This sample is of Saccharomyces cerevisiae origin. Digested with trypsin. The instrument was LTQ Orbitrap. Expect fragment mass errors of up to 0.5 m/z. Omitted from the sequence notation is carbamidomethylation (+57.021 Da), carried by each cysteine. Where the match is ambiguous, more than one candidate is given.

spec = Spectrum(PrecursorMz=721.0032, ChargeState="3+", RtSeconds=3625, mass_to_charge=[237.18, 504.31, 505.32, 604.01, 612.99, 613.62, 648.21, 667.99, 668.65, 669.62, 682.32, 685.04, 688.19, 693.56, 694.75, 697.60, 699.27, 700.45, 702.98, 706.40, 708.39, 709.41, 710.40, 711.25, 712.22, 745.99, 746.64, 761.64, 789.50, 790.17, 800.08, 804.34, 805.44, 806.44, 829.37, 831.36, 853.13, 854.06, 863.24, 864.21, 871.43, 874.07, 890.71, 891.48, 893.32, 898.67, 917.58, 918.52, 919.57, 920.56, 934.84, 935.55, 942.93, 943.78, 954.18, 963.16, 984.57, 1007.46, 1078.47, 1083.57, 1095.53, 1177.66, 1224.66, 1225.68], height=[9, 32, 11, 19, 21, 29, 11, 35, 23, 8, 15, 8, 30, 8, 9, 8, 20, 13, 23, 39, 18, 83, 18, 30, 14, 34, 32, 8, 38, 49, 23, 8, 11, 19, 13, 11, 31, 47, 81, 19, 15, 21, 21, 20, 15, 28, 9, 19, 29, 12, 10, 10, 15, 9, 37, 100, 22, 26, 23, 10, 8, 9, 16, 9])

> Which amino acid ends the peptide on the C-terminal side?
R (arginine).

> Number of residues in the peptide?
Residue count: 18.

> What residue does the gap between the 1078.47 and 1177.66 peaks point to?
A difference of 99.19 is observed; it matches valine (V), residue mass 99.07.

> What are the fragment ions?
237.18 → b2
504.31 → y8²⁺
688.19 → y17³⁺
708.39 → b6
806.44 → y6
871.43 → b7
893.32 → y7
898.67 → y15²⁺
963.16 → y16²⁺
984.57 → b8
1007.46 → y8
1078.47 → y9
1083.57 → b9
1177.66 → y10

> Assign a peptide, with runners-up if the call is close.
VHELNDYIVANSYDDTHR
Reliability: 99%